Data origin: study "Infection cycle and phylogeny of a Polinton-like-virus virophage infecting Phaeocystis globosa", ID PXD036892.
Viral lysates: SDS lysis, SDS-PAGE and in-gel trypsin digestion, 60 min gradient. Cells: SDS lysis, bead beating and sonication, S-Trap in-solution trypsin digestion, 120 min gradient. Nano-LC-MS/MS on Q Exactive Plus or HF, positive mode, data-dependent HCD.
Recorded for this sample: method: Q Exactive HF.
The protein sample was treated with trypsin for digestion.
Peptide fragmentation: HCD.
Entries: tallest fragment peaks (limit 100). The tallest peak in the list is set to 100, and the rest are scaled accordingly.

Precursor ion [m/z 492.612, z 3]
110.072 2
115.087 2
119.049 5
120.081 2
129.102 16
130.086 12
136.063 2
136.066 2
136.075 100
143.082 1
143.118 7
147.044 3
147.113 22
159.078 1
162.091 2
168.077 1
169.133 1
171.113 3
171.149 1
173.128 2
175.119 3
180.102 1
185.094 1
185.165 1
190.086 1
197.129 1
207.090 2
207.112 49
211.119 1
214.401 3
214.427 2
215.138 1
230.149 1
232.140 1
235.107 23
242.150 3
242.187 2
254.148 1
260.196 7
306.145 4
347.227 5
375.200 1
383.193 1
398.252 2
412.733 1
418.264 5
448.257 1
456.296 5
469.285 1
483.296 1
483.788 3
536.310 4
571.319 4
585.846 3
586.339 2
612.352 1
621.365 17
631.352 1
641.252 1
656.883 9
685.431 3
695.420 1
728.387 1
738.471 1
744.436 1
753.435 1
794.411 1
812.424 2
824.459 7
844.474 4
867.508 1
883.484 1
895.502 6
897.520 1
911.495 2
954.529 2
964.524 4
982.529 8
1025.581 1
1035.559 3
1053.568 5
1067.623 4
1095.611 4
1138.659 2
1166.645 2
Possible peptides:
1) YAAVARPSIEASIK (99%)
Modifications: none
Molecular formula: C66H110N18O20
Bond coverage: 9 of 13
Protein: peptidylprolyl isomerase (PANT1444_LOCUS20519, A0A7S0I4M1)
Residues: 410-423
Order taken from the database: A5-R6, P7-E10
Ions assigned:
ion	m/z
imm. Y	136.075
a2	207.112
b2	235.107
y1	147.113
y12^2+	621.365
y1-H2O	129.102
y1-NH3	130.086
y13^2+	656.883
internal AV-CO	143.118
y2	260.196
y4	418.264
y3	347.227
y8	844.474
y10^2+	536.310
b3	306.145
y11^2+	585.846
internal AV	171.113
internal AAV	242.150
internal AVAR	398.252
internal AA-CO	115.087
y2-H2O	242.187
internal AS	159.078
y12-H2O^2+	612.352
internal AA	143.082